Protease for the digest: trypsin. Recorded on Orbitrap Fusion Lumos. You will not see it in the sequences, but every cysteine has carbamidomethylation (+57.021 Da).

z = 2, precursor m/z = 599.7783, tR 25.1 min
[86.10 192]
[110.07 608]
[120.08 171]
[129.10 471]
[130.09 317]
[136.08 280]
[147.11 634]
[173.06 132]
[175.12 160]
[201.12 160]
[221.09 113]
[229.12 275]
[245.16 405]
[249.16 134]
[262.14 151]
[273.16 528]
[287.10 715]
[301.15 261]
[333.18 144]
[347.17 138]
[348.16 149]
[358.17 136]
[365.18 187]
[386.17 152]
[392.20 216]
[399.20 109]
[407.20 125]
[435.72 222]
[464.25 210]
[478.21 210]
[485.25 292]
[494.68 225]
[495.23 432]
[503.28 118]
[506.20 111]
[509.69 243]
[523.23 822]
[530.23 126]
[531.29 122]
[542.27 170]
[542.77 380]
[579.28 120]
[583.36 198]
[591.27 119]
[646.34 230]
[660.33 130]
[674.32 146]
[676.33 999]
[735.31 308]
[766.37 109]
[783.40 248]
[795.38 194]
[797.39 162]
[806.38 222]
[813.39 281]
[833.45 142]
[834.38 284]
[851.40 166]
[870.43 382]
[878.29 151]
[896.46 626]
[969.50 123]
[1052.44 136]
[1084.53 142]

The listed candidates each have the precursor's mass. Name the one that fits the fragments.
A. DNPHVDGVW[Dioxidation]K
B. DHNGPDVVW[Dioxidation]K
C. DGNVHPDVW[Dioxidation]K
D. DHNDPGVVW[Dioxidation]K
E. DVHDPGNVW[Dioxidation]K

Option: C; peptide: DGNVHPDVW[Dioxidation]K.

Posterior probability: 0.90
Fragment matches: {"110.07": "imm H", "129.10": "y1-H2O", "130.09": "y1-NH3", "147.11": "y1", "173.06": "b2", "287.10": "b3", "347.17": "y2-H2O", "348.16": "y2-NH3", "358.17": "a4", "365.18": "y2", "386.17": "b4", "407.20": "y6²⁺", "464.25": "y3", "495.23": "a5", "506.20": "b5-NH3", "523.23": "b5", "530.23": "internal-PDVW[Dioxidation]", "542.27": "y9²⁺", "579.28": "y4", "591.27": "parent-NH3²⁺", "676.33": "y5", "735.31": "b7", "795.38": "y6-H2O", "806.38": "a8", "813.39": "y6", "834.38": "b8", "1052.44": "b9"}